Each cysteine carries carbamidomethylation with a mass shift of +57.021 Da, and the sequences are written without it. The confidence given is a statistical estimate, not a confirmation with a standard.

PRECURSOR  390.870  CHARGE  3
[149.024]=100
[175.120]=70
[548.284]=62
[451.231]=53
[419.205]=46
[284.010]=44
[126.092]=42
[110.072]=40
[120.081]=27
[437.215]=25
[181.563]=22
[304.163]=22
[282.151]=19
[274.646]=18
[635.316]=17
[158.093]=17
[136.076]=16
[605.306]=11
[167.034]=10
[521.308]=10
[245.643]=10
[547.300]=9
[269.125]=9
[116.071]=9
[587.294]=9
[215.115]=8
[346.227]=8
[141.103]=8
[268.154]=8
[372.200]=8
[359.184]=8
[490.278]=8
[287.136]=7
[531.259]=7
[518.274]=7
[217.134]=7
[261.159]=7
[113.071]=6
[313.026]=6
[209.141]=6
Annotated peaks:
H immonium	110.072
F immonium	120.081
K(ac)-NH3 immonium	126.092
y1-NH3	158.093
y1	175.120
y4²⁺	274.646
y2-NH3	287.136
y2	304.163
y6-NH3²⁺	359.184
b3-H2O	419.205
b3	437.215
y3	451.231
b4-H2O	518.274
y4-NH3	531.259
y4	548.284
b5-H2O	605.306
y5	635.316
Hits: {"EK(ac)HVSPFER": "almost certain, 98%"}
PTMs: acetylation on K2
Chemical formula: C52H79N15O16
Cleavages seen: 6 of 8
From protein: Meiotic sister-chromatid recombination protein 6, mitochondrial (MSC6, Q08818)
Organism: Saccharomyces cerevisiae

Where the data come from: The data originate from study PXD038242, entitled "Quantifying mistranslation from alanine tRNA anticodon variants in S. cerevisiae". The sample was sourced from Saccharomyces cerevisiae. The protease used was trypsin. The instrument was Orbitrap Eclipse, and the fragmentation method was HCD.